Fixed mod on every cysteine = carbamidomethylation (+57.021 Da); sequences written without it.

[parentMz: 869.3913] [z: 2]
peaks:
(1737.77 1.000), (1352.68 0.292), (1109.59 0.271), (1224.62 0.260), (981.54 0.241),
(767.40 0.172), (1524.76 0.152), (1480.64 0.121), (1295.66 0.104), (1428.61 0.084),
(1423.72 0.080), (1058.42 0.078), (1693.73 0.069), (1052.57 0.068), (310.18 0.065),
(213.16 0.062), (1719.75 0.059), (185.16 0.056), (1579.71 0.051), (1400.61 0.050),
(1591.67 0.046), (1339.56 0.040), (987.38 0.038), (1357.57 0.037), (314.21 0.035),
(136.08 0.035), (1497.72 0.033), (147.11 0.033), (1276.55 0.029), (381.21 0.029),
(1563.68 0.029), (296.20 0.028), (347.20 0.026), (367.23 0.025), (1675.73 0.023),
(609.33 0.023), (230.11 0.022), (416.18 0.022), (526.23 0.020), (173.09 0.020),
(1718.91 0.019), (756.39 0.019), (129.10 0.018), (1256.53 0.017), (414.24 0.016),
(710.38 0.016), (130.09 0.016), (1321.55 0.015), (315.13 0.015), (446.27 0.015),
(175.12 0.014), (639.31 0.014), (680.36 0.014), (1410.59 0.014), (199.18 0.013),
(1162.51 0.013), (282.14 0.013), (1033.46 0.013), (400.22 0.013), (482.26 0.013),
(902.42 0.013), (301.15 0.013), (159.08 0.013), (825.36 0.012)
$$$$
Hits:
- SAVGFNEMEAPTTAYK, carrying a sodium ion in place of a proton (+21.982 Da) at an undetermined site (strong)
Organism: Homo sapiens
Fragment annotation: 129.10 y1-H2O; 130.09 y1-NH3; 136.08 imm(Y); 147.11 y1; 159.08 b2; 310.18 y2; 381.21 y3; 482.26 y4; 680.36 y6; 902.42 y8; 987.38 b9; 1033.46 y9; 1058.42 b10; 1162.51 y10; 1256.53 b12; 1276.55 y11; 1339.56 b13-H2O; 1357.57 b13; 1400.61 a14; 1410.59 b14-H2O; 1428.61 b14; 1480.64 y13; 1563.68 a15; 1579.71 y14; 1591.67 b15; 1737.77 prec

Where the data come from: Organism(s): Homo sapiens. The sample: strain: Jurkat T cells with Raji B cells; material: cell lysate; extract: Strep-Tactin affinity purification of PD-1 complexes. Proteolysis: trypsin. The spectra were recorded on Orbitrap Fusion Lumos. Multiply charged fragments may be listed at their singly charged m/z, since the data were charge-deconvoluted.